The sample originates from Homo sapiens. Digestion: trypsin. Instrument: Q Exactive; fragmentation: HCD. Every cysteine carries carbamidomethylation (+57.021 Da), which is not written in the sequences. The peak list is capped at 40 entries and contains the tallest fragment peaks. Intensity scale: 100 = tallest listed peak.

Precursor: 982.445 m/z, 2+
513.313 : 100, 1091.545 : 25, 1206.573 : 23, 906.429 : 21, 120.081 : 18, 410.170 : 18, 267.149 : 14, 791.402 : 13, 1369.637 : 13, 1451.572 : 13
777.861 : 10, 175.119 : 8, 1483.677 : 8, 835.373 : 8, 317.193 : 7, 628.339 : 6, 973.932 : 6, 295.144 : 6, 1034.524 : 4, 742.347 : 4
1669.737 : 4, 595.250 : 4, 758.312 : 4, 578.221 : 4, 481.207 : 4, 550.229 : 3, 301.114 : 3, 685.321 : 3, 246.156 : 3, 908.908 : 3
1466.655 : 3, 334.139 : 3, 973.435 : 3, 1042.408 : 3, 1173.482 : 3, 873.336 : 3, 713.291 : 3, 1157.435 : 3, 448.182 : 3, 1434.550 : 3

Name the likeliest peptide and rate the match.
FFDANYDGKDYDPVAAR
Estimated probability: 99%

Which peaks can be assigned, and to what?
y5 = 513.313, y10 = 1091.545, y11 = 1206.573, y8 = 906.429, imm. F = 120.081, b3 = 410.170, a2 = 267.149, y7 = 791.402, y12 = 1369.637, b12 = 1451.572, y14++ = 777.861, y1 = 175.119, y13 = 1483.677, y15++ = 835.373, y3 = 317.193, y6 = 628.339, prec-NH3++ = 973.932, b2 = 295.144, y9 = 1034.524, y13++ = 742.347, y15 = 1669.737, b5 = 595.250, b6 = 758.312, b5-NH3 = 578.221, b4 = 481.207, internal DAN = 301.114, y12++ = 685.321, y2 = 246.156, y16++ = 908.908, y13-NH3 = 1466.655, internal FDA = 334.139, prec-H2O++ = 973.435, b10 = 1173.482, b7 = 873.336, internal FDAN = 448.182, b12-NH3 = 1434.550

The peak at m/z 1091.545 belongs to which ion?
The annotation at m/z 1091.545 is y10, which stands for the last 10 residues (GKDYDPVAAR), charge 1+.

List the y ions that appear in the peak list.
y1, y2, y3, y5, y6, y7, y8, y9, y10, y11, y12, y13, y14, y15 and y16.

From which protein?
Microtubule-associated protein RP/EB family member 1 (MAPRE1, Q15691), residues 114 to 130.

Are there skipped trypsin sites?
1, C-terminal to K9.